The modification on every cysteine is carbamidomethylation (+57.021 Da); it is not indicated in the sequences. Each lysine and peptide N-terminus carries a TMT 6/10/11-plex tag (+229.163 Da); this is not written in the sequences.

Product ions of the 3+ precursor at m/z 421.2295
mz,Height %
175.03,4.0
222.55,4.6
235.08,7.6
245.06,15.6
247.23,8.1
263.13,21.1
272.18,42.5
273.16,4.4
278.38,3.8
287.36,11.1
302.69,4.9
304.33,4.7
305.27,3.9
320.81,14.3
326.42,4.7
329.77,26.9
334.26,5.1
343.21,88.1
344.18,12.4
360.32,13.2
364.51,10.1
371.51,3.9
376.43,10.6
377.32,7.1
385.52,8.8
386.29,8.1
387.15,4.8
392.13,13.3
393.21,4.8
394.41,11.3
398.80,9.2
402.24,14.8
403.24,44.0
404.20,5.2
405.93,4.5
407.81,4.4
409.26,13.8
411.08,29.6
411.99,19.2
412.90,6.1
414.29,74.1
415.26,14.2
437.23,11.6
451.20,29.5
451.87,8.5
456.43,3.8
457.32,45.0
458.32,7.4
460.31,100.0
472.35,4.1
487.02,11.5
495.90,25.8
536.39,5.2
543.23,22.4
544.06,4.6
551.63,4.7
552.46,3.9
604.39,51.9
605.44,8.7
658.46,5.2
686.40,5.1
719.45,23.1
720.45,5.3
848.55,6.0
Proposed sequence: GVAFDEAAPR
Probability: 0.99
PTMs: only the fixed ones; Elemental formula: C53[13C]4H89N14[15N]O17; Theoretical neutral mass: 1260.6665 Da; Intensity explained: 67%; Bonds covered: 7 of 9; Source protein: Transcriptional regulator AbrB (Synpcc7942_1969, Q31LS0); Protein's organism: Synechococcus elongatus; Measured neutral mass: 1260.667 Da; Stretches of unproven order: V2-A3, P9-R10
Interpreted peaks: b7^2 at 460.31, y3 at 343.21, y4 at 414.29, b4 at 604.39, b3 at 457.32, y7^2 at 403.24, y2 at 272.18, y6^2 at 329.77, b8^2 at 495.90, b5 at 719.45, y5 at 543.23, y5-18^2 at 263.13, y6-18^2 at 320.81, y4 M+1 at 415.26, b5^2 at 360.32, b8-18^2 at 487.02, y7-18^2 at 394.41, b1 at 287.36, b4 M+1 at 605.44, b3 M+1 at 458.32, b6 at 848.55, b5 M+1 at 720.45, y6 at 658.46, y5 M+1 at 544.06

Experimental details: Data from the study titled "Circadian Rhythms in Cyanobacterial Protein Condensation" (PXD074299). The sample comes from Synechococcus elongatus PCC 7942 = FACHB-805. Sample conditions: strain: PCC 7942; time: dawn; extract: soluble supernatant fraction. The protease here was trypsin. Precursors were fragmented using CID; instrument: Orbitrap Fusion Lumos. The fragment scans are low resolution (about ±0.5 m/z).